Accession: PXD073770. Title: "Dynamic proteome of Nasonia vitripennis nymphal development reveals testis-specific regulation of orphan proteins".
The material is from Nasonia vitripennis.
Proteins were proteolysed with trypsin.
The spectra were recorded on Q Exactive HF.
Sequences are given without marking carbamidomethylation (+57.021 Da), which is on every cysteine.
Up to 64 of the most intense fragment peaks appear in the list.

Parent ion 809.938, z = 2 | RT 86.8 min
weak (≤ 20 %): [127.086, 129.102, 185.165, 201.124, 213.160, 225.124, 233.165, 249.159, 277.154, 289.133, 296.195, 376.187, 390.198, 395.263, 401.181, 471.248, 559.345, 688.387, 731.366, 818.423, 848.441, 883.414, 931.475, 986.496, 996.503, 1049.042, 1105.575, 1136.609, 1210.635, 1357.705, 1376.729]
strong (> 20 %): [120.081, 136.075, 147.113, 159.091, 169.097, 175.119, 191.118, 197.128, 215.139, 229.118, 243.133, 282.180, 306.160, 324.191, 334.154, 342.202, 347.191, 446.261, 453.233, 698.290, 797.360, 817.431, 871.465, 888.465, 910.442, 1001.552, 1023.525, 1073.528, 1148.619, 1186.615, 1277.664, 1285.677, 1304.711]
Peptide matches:
1) ELVEFLAEEIVAEK (confidence 90%)
Mods: none | Theoretical neutral mass: 1617.8502 Da | Intensity explained: 52% | Cleavages seen: 11 of 13 | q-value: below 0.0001 | Protein: Complement component 1 Q subcomponent-binding protein, mitochondrial (100117685, A0A7M7LUB5) | Position in protein: 75-88 | Measured neutral mass: 1617.861 Da | Residues whose order the peaks leave open: E1-L2, A12-E13
What each peak is: y1 +K = 147.113 | y3 +AE = 347.191 | y4 +V = 446.261 | y5 +I = 559.345 | y6 +E = 688.387 | y7 +E = 817.431 | y8 +A = 888.465 | y9 +L = 1001.552 | y10 +F = 1148.619 | y11 +E = 1277.664 | y12 +V = 1376.729 | b2 +EL = 243.133 | b3 +V = 342.202 | b4 +E = 471.248 | b8 = 931.475 | y1-18 = 129.102 | b2-18 = 225.124 | b3-18 = 324.191 | b4-18 = 453.233 | a2 = 215.139 | LV-28 internal = 185.165 | VE-28 internal = 201.124 | LV internal = 213.160 | VE internal = 229.118 | VEF internal = 376.187 | imm(F) = 120.081